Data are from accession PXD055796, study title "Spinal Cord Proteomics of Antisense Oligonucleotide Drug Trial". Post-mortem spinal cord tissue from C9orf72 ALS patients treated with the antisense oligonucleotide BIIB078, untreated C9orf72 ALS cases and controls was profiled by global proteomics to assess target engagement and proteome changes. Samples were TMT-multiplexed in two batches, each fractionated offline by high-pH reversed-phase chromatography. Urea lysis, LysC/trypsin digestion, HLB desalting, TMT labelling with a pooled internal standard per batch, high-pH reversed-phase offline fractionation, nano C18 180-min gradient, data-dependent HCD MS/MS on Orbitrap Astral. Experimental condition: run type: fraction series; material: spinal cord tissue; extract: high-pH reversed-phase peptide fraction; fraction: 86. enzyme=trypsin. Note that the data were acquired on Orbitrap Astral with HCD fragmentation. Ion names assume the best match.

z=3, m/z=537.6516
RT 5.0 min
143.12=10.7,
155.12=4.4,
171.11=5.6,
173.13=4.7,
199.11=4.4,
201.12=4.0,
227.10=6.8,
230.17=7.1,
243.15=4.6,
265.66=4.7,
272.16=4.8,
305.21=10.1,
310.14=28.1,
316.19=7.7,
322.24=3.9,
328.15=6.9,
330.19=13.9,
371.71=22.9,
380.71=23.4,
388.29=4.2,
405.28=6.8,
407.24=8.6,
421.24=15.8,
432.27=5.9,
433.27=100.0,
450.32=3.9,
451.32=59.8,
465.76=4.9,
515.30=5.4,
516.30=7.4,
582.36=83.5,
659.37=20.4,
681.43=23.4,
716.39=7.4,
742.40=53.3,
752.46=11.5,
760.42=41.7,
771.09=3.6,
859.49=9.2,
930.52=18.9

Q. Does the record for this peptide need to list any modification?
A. Yes. To be listed: a TMTpro tag on the N-terminus and a TMTpro tag on K9.

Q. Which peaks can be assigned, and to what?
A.
451.32 → y1 +K(+304.21)
582.36 → y2 +M
681.43 → y3 +V
752.46 → y4 +A
433.27 → b1 +(+304.21)-Q
659.37 → b3 +PE
760.42 → b4 +T
859.49 → b5 +V
930.52 → b6 +A
742.40 → b4-H2O
405.28 → a1
143.12 → internal VA-CO
171.11 → internal VA
173.13 → internal TV-CO
199.11 → internal PE-CO
201.12 → internal TV
227.10 → internal PE
272.16 → internal TVA
310.14 → internal PET-H2O
328.15 → internal PET
305.21 → intact tag

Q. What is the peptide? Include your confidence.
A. (+304.21)-QPETVAVMK(+304.21)
Confidence: 99%
Next best: none

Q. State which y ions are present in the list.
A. y1, y2, y3 and y4.

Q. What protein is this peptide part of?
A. Carboxypeptidase M (CPM, P14384), residues 168 to 176.

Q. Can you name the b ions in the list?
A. b1, b3, b4, b5 and b6.

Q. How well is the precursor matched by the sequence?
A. With a calculated m/z of 537.6526, the error comes to -1.8 ppm.